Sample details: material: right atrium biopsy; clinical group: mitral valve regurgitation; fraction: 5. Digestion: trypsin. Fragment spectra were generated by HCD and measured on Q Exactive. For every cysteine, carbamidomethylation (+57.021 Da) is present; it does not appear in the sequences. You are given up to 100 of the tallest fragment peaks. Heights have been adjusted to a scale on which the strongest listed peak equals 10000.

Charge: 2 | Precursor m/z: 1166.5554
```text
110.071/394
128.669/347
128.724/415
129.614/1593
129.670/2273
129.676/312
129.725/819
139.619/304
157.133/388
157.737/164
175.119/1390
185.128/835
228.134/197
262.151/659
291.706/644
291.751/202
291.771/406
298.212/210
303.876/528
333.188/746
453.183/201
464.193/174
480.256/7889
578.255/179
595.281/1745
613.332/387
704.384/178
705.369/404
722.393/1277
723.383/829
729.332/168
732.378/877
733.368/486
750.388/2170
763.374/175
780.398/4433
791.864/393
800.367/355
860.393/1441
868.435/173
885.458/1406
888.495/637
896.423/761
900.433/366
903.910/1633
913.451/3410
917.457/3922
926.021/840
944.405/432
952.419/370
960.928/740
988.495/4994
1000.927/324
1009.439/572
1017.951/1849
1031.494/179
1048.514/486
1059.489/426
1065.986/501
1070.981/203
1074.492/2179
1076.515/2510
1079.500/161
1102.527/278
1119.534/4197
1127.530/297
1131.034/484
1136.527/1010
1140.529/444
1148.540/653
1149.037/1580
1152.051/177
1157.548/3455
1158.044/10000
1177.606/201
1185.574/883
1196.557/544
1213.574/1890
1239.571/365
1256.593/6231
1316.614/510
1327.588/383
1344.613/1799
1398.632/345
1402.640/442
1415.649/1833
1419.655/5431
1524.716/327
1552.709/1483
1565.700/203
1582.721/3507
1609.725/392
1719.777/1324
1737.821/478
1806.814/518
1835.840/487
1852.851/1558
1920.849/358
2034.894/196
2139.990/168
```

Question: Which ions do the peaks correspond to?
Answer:
y1	175.119
y2	262.151
y3	333.188
y4	480.256
y5	595.281
y6	723.383
y7	780.398
y8	917.457
y9	988.495
y10	1119.534
y11	1256.593
y12	1419.655
y13	1582.721
y13++	791.864
y14	1719.777
y14++	860.393
y15	1806.814
y15++	903.910
y16	1920.849
y16++	960.928
y17	2034.894
y17++	1017.951
y18++	1074.492
y19++	1131.034
b2	185.128
b3	298.212
b6	613.332
b7	750.388
b8	913.451
b9	1076.515
b10	1213.574
b11	1344.613
b12	1415.649
b13	1552.709
b14	1609.725
b15	1737.821
b16	1852.851
b19++	1079.500
y5-NH3	578.255
y6-H2O	705.369
y7-NH3	763.374
y8-NH3	900.433
y11-NH3	1239.571
y12-NH3	1402.640
y13-NH3	1565.700
y16-NH3++	952.419
y17-NH3++	1009.439
y18-NH3++	1065.986
b7-H2O	732.378
b7-NH3	733.368
b8-NH3	896.423
b9-NH3	1059.489
b10-NH3	1196.557
b11-NH3	1327.588
b12-NH3	1398.632
b16-NH3	1835.840
b19-H2O	2139.990
b19-NH3++	1070.981
a2	157.133
a7	722.393
a8	885.458
a9	1048.514
a10	1185.574
a11	1316.614
a13	1524.716
prec-H2O++	1157.548
prec-NH3++	1158.044
internal-LN	228.134
internal-NNSH	453.183
internal-HYY	464.193
imm. H	110.071

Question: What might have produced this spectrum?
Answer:
* ALLNNSHYYHMAHGKDFASR (near certain)

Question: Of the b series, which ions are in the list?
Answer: b2, b3, b6, b7, b8, b9, b10, b11, b12, b13, b14, b15, b16 and b19.

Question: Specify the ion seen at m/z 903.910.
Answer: The signal at m/z 903.910 corresponds to y15++, namely the last 15 residues (SHYYHMAHGKDFASR), charge 2+.